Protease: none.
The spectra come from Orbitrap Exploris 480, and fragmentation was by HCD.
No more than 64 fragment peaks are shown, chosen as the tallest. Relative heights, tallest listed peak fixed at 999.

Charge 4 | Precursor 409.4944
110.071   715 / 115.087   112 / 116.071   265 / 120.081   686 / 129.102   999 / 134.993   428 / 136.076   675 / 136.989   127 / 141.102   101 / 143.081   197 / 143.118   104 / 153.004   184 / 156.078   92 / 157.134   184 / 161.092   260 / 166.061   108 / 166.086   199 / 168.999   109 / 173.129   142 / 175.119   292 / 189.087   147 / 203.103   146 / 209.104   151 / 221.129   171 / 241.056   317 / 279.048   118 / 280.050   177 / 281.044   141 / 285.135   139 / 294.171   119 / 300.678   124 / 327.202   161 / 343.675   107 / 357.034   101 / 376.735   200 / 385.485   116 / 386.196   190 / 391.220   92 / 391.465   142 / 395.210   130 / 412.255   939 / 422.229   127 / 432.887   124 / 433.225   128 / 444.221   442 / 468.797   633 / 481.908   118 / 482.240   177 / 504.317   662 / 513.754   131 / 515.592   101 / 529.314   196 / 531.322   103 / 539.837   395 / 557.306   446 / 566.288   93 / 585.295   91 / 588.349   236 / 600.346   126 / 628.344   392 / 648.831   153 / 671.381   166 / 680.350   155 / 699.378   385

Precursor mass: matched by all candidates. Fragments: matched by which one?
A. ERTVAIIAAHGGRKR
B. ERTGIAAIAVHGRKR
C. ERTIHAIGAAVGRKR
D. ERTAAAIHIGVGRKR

ERTGIAAIAVHGRKR (B). Ion matches (b and y): 3 for A, 11 for B, 1 for C and 1 for D.

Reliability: confident
Peak identities:
110.071  H immonium
175.119  y1
327.202  y5++
376.735  y6++
412.255  y7++
444.221  b4
468.797  y8++
504.317  y9++
529.314  a5
531.322  y10-NH3++
539.837  y10++
557.306  b5
600.346  a6
628.344  b6
671.381  a7
699.378  b7